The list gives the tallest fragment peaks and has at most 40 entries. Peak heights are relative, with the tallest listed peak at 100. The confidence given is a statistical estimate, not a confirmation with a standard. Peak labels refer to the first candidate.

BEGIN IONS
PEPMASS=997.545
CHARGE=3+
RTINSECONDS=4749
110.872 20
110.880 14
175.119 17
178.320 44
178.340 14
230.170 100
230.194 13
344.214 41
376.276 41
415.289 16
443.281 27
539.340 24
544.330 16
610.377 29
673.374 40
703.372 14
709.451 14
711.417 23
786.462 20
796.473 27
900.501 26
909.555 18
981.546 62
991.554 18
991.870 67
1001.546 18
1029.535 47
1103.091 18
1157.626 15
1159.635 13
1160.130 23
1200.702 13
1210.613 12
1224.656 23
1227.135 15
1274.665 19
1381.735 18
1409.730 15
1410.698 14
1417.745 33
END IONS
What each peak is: 376.28 (y1); 539.34 (y2); 610.38 (y3); 709.45 (y4); 796.47 (y5); 909.56 (y6); 711.42 (y10(2+)); 981.55 (y15(2+)); 1103.09 (y17(2+)); 1159.64 (y18(2+)); 1274.67 (y20(2+)); 344.21 (b1); 443.28 (b2); 544.33 (b3); 673.37 (b4); 786.46 (b5); 900.50 (b6); 1029.54 (b7); 415.29 (a2); 1001.55 (a7); 991.55 (precursor-H2O(3+)); 991.87 (precursor-NH3(3+)); 230.17 (whole tag); 1160.13 (y18(2+)+i)
Likeliest peptide: (tmt)-NVTELNEPLSNEERNLLSVAYK(tmt)
Posterior probability: 0.99
Mods: a TMT 6/10/11-plex tag on the N-terminus and a TMT 6/10/11-plex tag on K22
Chemical formula: C125[13C]8H218N32[15N]2O43
Theoretical neutral mass: 2989.6126 Da
Cleavages seen: 14 of 21
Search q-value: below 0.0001
Protein: 14-3-3 protein gamma (YWHAG, P61981)
Protein positions: 29-50
Measured neutral mass: 2989.613 Da
Order not fixed by the main ion series: P8-E12, E13-L16

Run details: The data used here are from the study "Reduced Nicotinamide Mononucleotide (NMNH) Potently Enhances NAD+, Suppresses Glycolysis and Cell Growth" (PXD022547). Derived from Homo sapiens. The sample: material: cultured cells. Digestion of the proteins employed trypsin. Precursors were fragmented using HCD; instrument: Orbitrap Fusion Lumos.